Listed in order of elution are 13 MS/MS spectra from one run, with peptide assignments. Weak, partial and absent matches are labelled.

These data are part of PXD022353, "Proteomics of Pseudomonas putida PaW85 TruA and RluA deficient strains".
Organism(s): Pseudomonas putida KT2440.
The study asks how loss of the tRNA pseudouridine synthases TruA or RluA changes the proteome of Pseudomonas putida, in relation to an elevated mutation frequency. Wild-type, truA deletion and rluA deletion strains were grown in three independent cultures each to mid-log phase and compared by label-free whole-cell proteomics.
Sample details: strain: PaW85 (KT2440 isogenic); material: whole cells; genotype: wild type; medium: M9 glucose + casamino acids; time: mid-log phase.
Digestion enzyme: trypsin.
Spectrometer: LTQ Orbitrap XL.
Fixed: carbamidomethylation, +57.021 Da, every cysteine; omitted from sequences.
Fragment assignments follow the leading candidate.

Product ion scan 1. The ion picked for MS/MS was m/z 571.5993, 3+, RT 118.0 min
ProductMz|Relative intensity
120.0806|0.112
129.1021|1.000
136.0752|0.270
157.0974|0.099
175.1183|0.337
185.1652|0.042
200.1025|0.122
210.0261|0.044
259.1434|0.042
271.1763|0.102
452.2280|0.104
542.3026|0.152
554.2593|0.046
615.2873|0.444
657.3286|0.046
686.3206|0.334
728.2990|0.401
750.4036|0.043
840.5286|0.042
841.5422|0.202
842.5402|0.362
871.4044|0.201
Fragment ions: 175.1183: y1 +R | 452.2280: y3 +YN | 615.2873: y4 +Y | 686.3206: y5 +A | 871.4044: y7 +GQ | 728.2990: b6 | 200.1025: internal QA | 136.0752: imm Y
Interpretation: HCSLTEIGQAYYNR selected as M+1
Estimated confidence: 0.90
Explained intensity: 49%
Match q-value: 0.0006
Protein: Transcriptional regulator, LysR family (PP_5249, Q88CD2)
Measured neutral mass: 1711.776 Da (M+1 peak)

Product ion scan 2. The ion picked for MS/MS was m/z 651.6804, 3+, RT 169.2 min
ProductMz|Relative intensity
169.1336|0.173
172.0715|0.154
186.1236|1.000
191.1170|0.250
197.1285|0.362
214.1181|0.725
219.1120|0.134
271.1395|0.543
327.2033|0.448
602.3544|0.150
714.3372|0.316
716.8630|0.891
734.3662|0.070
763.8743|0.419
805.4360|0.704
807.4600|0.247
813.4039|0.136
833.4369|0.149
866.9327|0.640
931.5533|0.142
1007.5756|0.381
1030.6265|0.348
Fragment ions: 805.4360: y6 | 714.3372: y12^2+ | 763.8743: y13^2+ +V | 813.4039: y14^2+ +V | 214.1181: b2 +NV | 327.2033: b3 +L | 186.1236: a2 | 172.0715: internal GN
Interpretation: NVLVVGQGNEHPWLFSR selected as M+1
Estimated confidence: 0.90
Explained intensity: 47%
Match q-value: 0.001
Protein: tRNA-specific 2-thiouridylase MnmA (mnmA, Q88FR9)
Measured neutral mass: 1952.019 Da (M+1 peak)

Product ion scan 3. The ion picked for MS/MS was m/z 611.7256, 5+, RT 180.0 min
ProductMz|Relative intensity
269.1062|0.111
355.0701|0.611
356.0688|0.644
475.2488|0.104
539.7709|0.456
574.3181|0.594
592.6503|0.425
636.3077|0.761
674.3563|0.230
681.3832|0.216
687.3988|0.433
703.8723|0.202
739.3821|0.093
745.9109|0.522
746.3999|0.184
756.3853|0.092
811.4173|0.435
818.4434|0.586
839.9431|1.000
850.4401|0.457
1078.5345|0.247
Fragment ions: 475.2488: y5 | 574.3181: y6 +V | 687.3988: y7 +L | 818.4434: y8 +M | 269.1062: b2 +MH | 703.8723: b13^2+ | 739.3821: b14^2+ +A | 811.4173: b16^2+ +SG | 850.4401: y19-NH3^2+
Interpretation: MHIANKHFIVSGAASGLGAATAQMLVEAGAK selected as M+3
Estimated confidence: 0.90
Explained intensity: 36%
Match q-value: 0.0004
Protein: 3-hydroxyacyl-CoA dehydrogenase type-2 (fadBA, Q88KS5)
Measured neutral mass: 3053.592 Da (M+3 peak)

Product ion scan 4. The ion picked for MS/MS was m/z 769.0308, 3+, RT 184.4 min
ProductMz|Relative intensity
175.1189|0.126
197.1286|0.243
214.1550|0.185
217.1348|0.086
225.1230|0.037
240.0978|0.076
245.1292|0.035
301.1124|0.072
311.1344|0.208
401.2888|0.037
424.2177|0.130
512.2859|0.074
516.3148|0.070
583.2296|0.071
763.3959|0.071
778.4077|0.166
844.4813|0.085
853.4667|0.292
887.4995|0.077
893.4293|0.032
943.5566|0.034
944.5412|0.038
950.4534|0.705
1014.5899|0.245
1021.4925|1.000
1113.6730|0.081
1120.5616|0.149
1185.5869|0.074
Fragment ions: 175.1189: y1 +R | 401.2888: y3 +LI | 516.3148: y4 +D | 778.4077: y6 +FD | 893.4293: y7 +D | 950.4534: y8 +G | 1021.4925: y9 +A | 1120.5616: y10 +V | 512.2859: b5 | 240.0978: b2-NH3 | 311.1344: b3-NH3 | 424.2177: b4-NH3 | 301.1124: internal QGD
Interpretation: QQALADEQGDQVAGDFDDLIR selected as M+1
Estimated confidence: 0.90
Explained intensity: 63%
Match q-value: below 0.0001
Protein: Colicin S4 and filamentous phage transport system (tolA, Q88NI6)
Measured neutral mass: 2304.071 Da (M+1 peak)

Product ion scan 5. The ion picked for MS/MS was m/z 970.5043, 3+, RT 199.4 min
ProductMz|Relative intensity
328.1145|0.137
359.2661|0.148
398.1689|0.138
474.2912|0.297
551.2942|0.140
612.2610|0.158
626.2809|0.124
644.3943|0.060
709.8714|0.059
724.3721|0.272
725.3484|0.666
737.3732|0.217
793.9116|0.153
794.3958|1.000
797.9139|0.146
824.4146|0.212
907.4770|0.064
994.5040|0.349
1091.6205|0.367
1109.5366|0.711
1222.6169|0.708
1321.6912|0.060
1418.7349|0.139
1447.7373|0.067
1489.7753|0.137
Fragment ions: 551.2942: y4 | 737.3732: y5 +W | 794.3958: y6 +G | 907.4770: y7 +L | 994.5040: y8 +S | 1109.5366: y9 +D | 1222.6169: y10 +L | 1321.6912: y11 +V | 1489.7753: y13 +PA | 1091.6205: b10 | 1418.7349: b13 +PDD | 709.8714: b13^2+ | 793.9116: b15^2+ +PA | 328.1145: internal PDD
Interpretation: ALIDKAHQLTPDDPAVLDSLGWVNYR selected as M+2
Estimated confidence: 0.90
Explained intensity: 65%
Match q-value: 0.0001
Protein: Conserved hypothetical TPR repeat protein (PP_0725, Q88PX3)
Measured neutral mass: 2908.491 Da (M+2 peak)

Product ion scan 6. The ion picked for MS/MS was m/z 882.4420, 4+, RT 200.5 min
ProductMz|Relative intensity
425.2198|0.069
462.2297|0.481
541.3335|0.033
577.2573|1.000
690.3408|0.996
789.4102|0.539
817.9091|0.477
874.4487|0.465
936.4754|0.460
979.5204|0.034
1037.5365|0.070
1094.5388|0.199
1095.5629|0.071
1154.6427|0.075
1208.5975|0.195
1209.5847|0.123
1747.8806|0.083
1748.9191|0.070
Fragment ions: 462.2297: y4 | 577.2573: y5 +N[+0.9840] | 690.3408: y6 +I | 789.4102: y7 +V | 936.4754: y8 +F | 1037.5365: y9 +T | 1094.5388: y10 +G | 1208.5975: y11 +N | 541.3335: b5 | 1154.6427: b10 | 817.9091: b14^2+ | 1747.8806: b15 +I | 874.4487: b15^2+ | 979.5204: b17^2+ +PL | 1095.5629: b19^2+ +MT
Interpretation: AIKDIKEQEVYMGEIPLMTENGTFVIN[+0.9840]GTER
Estimated confidence: 0.90
Explained intensity: 95%
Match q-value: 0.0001
Protein: DNA-directed RNA polymerase subunit beta (rpoB, Q88QP2)
Measured neutral mass: 3525.739 Da

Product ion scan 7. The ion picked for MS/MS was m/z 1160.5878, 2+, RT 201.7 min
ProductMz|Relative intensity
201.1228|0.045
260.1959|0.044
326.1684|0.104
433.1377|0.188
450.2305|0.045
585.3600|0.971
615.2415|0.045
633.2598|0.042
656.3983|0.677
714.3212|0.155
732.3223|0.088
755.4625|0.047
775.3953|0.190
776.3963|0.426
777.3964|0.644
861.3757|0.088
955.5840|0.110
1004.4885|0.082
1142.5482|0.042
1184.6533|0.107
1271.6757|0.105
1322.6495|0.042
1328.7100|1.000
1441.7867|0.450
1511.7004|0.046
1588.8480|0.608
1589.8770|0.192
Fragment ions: 260.1959: y2 +IK | 585.3600: y5 +PVE | 656.3983: y6 +A | 755.4625: y7 +V | 955.5840: y9 +SL | 1184.6533: y11 +NN[+0.9840] | 1271.6757: y12 +S | 1328.7100: y13 +G | 1441.7867: y14 +I | 1588.8480: y15 +F | 201.1228: b2 +TV | 633.2598: b6 | 732.3223: b7 +V | 615.2415: b6-H2O | 714.3212: b7-H2O | 861.3757: b8-H2O | 326.1684: internal PVE | 433.1377: internal MGED
Interpretation: TVMGEDVFIGSNN[+0.9840]SLVAPVEIK
Estimated confidence: 0.60
Other possibilities: TVMGEDVFIGSN[+0.9840]NSLVAPVEIK (prob. 0.40)
The peaks do not settle the modification site.
Protein: Bifunctional protein GlmU (glmU, Q88BX6)
Measured neutral mass: 2319.161 Da

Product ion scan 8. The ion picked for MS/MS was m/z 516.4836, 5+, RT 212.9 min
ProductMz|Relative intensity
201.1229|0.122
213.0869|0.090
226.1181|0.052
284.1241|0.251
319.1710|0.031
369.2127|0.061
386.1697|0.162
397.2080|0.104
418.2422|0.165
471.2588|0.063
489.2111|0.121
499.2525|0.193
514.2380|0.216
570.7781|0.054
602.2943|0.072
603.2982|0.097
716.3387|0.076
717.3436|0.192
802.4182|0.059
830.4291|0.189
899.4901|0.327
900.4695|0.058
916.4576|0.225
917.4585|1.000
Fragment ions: 319.1710: y3 +SGR | 418.2422: y4 +V | 514.2380: b8^2+ | 570.7781: b9^2+ +L
Interpretation: HRYEVNNNLLPQLIDAGLVVSGR selected as M+1
Estimated confidence: 0.30
Other possibilities: HRYEVNNNLLPQLVEAGLVVSGR selected as M+1 (prob. 0.30)
The evidence is split between these peptides.
Measured neutral mass: 2577.382 Da (M+1 peak)

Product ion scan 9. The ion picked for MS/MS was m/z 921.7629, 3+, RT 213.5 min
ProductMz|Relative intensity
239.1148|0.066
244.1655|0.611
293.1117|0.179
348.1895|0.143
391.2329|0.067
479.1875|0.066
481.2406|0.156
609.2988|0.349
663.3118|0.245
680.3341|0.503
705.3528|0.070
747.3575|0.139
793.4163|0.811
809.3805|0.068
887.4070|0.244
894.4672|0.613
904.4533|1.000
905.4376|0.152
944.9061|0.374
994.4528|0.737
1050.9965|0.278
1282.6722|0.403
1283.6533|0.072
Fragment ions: 244.1655: y2 +PK | 391.2329: y3 +F | 705.3528: y6 +NAE | 1282.6722: y11 | 887.4070: y15^2+ | 944.9061: y16^2+ +D | 994.4528: y17^2+ +V | 1050.9965: y18^2+ +I | 348.1895: b3 +ALY | 663.3118: b5 +EW | 293.1117: internal YE
Interpretation: ALYEWIVDN[+0.9840]DCTPHMLVNAEFPK
Estimated confidence: 0.80
Measured neutral mass: 2762.267 Da

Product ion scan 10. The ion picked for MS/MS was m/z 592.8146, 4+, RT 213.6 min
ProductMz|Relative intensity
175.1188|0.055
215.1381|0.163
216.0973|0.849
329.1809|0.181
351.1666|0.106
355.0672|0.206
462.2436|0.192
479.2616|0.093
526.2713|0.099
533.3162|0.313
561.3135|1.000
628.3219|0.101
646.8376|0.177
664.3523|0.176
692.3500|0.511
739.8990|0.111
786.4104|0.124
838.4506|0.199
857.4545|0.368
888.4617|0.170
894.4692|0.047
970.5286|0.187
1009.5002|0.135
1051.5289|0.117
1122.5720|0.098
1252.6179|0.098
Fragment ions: 175.1188: y1 +R | 894.4692: y7 | 1009.5002: y8 +D | 1122.5720: y9 +L | 838.4506: y14^2+ | 462.2436: b4 | 561.3135: b5 +V | 692.3500: b6 +M | 533.3162: a5
Interpretation: RGTFVMPTLIELDSFDELKR selected as M+1
Estimated confidence: 0.90
Explained intensity: 43%
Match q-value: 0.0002
Protein: Bifunctional protein PutA (putA, Q88D80)
Measured neutral mass: 2367.229 Da (M+1 peak)

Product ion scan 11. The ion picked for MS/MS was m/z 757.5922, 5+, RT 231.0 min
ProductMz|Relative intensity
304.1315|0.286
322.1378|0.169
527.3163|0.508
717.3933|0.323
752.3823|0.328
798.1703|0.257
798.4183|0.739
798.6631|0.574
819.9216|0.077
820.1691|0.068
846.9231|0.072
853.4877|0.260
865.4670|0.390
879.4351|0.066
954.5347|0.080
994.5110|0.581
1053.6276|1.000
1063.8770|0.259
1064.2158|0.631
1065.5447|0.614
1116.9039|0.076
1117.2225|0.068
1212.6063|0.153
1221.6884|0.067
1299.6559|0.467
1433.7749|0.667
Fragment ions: 853.4877: y7 | 954.5347: y8 +T | 1221.6884: y11 +GPL | 1433.7749: y13 +PD | 717.3933: y13^2+ | 1063.8770: y27^3+ | 322.1378: b3 +AYS | 1212.6063: b32^3+ | 304.1315: b3-H2O | 1064.2158: y27^3+ isotope
Interpretation: AYSIASPNWEEHLEFFSIKVPDGPLTSQLQHLK selected as M+2
Estimated confidence: 0.55
Measured neutral mass: 3782.925 Da (M+2 peak)

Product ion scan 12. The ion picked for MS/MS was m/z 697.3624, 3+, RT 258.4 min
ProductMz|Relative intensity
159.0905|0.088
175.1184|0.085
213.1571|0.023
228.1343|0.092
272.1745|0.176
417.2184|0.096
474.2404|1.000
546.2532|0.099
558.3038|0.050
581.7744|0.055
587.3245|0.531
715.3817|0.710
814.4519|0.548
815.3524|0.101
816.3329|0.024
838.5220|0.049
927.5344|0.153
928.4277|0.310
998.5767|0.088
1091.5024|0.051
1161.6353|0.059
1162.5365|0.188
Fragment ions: 175.1184: y1 +R | 417.2184: y3 +NQ | 474.2404: y4 +G | 587.3245: y5 +L | 715.3817: y6 +Q | 814.4519: y7 +V | 927.5344: y8 +I | 998.5767: y9 +A | 1161.6353: y10 +Y | 815.3524: b7 | 1091.5024: b9 +IY | 1162.5365: b10 +A | 272.1745: a2 | 213.1571: internal IV | 228.1343: internal VQ | 159.0905: imm W
Interpretation: WIDEEAAIYAIVQLGNQR selected as M+1
Estimated confidence: 0.99
Explained intensity: 87%
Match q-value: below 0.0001
Protein: Long-chain acyl-CoA thioester hydrolase family protein (PP_4975, Q88D52)
Measured neutral mass: 2089.065 Da (M+1 peak)

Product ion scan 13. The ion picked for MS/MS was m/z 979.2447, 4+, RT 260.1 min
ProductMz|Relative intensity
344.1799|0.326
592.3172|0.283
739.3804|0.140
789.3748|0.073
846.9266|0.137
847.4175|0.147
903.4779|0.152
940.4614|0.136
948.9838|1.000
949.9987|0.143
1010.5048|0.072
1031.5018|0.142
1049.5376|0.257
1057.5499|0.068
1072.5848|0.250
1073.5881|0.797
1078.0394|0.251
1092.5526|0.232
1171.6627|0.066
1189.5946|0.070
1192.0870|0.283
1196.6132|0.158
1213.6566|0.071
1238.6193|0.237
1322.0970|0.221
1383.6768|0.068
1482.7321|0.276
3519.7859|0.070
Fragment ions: 1010.5048: y9 | 948.9838: y18^2+ | 847.4175: b8 | 1238.6193: b11 +DYL | 940.4614: y18-NH3^2+
Interpretation: ESGQGFKLDYLSGFTQGTVGFGVDVQALWGIHLDGGR selected as M+2
Estimated confidence: 0.60
Measured neutral mass: 3912.950 Da (M+2 peak)